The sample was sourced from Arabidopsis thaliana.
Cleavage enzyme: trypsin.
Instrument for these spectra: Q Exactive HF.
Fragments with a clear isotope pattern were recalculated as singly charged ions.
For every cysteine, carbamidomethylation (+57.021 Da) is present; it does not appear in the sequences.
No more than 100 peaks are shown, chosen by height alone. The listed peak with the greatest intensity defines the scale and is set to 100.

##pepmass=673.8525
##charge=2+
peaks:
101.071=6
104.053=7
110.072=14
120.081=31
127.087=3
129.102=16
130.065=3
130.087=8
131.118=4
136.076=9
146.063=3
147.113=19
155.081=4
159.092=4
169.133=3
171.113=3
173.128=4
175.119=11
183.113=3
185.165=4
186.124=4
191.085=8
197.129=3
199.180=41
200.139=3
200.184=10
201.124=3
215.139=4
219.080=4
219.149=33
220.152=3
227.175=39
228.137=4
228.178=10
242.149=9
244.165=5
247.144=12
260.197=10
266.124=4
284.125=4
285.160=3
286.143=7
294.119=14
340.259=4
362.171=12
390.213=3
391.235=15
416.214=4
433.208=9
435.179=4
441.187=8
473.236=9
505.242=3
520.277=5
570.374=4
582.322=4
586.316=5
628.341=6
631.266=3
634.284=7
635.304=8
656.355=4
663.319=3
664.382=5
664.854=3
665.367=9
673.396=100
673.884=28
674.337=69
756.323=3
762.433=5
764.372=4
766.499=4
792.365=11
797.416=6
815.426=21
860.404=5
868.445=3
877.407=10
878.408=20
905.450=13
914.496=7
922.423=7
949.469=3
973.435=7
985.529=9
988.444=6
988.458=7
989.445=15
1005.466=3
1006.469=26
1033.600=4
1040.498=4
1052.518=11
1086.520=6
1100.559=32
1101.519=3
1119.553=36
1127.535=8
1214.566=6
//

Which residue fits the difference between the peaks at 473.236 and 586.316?
Subtraction gives 113.080, which matches the residue mass of leucine or isoleucine (L/I) (113.084).

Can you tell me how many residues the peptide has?
13 residues in total.

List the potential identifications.
FVDAVTQLGGPDK
How sure: 99%

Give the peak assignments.
147.11 -> y1; 416.21 -> y4; 473.24 -> y5; 586.32 -> y6; 815.43 -> y8; 914.50 -> y9; 985.53 -> y10; 1100.56 -> y11; 247.14 -> b2; 362.17 -> b3; 433.21 -> b4; 129.10 -> y1-H2O; 130.09 -> y1-NH3; 797.42 -> y8-H2O; 219.15 -> a2; 101.07 -> imm(Q); 120.08 -> imm(F); 220.15 -> a2 isotope

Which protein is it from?
Protein PHR1-LIKE 3 (PHL3, Q8LAJ7), residues 50 to 62 (shared; other genes: 3).

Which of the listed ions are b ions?
b2, b3 and b4.